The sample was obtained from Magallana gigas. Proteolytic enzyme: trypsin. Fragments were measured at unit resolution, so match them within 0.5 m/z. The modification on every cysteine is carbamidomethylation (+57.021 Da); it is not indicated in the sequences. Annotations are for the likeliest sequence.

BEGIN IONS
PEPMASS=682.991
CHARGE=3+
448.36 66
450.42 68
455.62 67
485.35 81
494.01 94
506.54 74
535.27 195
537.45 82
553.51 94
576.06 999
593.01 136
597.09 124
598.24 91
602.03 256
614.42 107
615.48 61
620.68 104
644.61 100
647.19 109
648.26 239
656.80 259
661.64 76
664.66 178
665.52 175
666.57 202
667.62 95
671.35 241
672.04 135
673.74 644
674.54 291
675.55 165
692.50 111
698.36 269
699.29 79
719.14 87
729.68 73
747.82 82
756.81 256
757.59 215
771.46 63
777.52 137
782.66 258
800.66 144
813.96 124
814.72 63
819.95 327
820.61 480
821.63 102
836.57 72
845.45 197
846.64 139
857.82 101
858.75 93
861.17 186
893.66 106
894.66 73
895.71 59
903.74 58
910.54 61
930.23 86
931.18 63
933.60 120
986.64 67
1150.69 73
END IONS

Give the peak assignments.
y4 448.36; y5 535.27; y6 698.36; y7 845.45; y15(2+) 813.96; b9 986.64; b9(2+) 494.01; b10(2+) 537.45; b11(2+) 602.03; b13(2+) 756.81; b14(2+) 800.66; b16(2+) 893.66; b11-18(2+) 593.01; b12-18(2+) 666.57; y6 isotope 699.29

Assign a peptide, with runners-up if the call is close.
WSFRPAGLASEFYSADSR
Match confidence: 0.99

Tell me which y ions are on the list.
y4, y5, y6, y7 and y15.